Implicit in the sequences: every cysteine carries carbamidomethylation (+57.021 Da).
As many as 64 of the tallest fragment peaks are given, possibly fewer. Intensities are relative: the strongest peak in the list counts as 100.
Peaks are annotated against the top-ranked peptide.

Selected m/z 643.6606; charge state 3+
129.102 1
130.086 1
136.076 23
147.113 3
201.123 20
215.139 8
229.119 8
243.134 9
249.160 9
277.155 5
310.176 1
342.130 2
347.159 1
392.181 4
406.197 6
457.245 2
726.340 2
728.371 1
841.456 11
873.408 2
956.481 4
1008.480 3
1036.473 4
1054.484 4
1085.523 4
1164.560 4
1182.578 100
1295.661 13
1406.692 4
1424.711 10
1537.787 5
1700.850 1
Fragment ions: 147.113 = y_1 +K; 310.176 = y_2 +Y; 457.245 = y_3 +F; 728.371 = y_5 +RD; 841.456 = y_6 +I; 956.481 = y_7 +D; 1085.523 = y_8 +E; 1182.578 = y_9 +P; 1295.661 = y_10 +I; 1424.711 = y_11 +E; 1537.787 = y_12 +I; 1700.850 = y_13 +Y; 229.119 = b_2 +DL; 392.181 = b_3 +Y; 129.102 = y_1-H2O; 130.086 = y_1-NH3; 1164.560 = y_9-H2O; 1406.692 = y_11-H2O; 201.123 = a_2; 215.139 = int IE-CO; 243.134 = int IE; 249.160 = int LY-CO; 277.155 = int LY; 342.130 = int PED; 406.197 = int YIE; 726.340 = int PEDIRD; 136.076 = immonium Y
Peptide call: DLYIEIPEDIRDFYK (prob. 0.99)
Modifications: none
Chemical formula: C90H133N19O28
Monoisotopic mass: 1927.9567 Da
Mass error: +1.7 ppm
Matched intensity: 95%
Backbone bonds with an ion: 12 of 14
Neutral mass: 1927.960 Da
Stretches of unproven order: D1-L2, R11-D12

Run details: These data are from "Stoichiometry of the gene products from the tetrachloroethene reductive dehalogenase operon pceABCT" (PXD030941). The protease used was trypsin. The data come from Orbitrap Exploris 480.